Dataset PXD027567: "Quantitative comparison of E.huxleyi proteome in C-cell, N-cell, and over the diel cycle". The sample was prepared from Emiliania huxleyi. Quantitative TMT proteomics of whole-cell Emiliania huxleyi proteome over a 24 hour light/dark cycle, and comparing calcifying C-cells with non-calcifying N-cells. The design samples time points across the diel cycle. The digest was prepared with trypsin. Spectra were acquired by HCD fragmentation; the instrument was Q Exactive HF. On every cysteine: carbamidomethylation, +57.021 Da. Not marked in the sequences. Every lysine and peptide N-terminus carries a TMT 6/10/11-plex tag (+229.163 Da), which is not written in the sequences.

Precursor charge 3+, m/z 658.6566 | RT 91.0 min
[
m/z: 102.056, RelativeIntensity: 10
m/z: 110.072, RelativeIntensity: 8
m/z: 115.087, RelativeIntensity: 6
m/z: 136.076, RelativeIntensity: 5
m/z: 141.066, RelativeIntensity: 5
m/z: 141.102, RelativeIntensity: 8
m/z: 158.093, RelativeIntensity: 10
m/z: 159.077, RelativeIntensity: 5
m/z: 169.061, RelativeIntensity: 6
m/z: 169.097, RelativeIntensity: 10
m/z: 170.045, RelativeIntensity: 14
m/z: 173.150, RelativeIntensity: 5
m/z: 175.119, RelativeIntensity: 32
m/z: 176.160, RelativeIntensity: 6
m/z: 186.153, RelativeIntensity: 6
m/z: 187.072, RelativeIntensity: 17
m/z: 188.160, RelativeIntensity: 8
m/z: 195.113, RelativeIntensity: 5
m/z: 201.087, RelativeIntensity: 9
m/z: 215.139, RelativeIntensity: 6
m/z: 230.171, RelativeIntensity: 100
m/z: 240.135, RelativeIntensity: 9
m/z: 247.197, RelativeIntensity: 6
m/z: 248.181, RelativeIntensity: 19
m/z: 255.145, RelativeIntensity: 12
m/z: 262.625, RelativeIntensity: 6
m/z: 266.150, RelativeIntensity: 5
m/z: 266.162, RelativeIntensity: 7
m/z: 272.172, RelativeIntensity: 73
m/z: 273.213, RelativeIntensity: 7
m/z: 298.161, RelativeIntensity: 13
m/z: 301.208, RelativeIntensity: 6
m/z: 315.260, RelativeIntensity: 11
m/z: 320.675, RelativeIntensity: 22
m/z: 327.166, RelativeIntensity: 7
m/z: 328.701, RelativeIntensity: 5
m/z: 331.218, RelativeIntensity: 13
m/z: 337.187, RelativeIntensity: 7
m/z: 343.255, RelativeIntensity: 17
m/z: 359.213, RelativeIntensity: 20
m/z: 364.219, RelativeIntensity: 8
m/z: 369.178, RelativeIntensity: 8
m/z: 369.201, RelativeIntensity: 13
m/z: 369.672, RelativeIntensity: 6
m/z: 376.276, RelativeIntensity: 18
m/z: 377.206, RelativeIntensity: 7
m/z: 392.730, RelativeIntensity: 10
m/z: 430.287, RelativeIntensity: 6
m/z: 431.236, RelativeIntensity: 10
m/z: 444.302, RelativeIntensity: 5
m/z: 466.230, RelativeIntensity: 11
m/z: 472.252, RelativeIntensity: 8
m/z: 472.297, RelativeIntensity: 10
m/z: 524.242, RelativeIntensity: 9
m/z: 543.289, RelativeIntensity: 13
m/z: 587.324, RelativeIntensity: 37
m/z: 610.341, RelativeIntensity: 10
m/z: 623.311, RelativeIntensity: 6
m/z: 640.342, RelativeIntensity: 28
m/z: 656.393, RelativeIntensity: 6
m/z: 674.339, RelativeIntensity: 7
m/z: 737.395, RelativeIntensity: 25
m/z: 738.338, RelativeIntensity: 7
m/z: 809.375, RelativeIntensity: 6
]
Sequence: M[+15.9949]M[+15.9949]VDAEGELPPAAEPR
Estimated probability: 0.99
Mass error: +2.2 ppm | Intensity explained: 52% | Backbone bonds with an ion: 11 of 15 | Order not fixed by the main ion series: E6-L9, A13-E14
Annotation: 102.056 [imm. E], 158.093 [y1-NH3], 175.119 [y1], 230.171 [whole tag], 240.135 [internal PAA], 255.145 [y2-NH3], 266.150 [internal PPA], 272.172 [y2], 320.675 [y6++], 337.187 [internal PPAA], 369.178 [internal PAAE], 369.201 [y7++], 377.206 [b1], 466.230 [internal PPAAE], 472.252 [y4], 524.242 [b2], 543.289 [y5], 623.311 [b3], 640.342 [y6], 674.339 [b4-CH4SO], 737.395 [y7], 738.338 [b4], 809.375 [b5]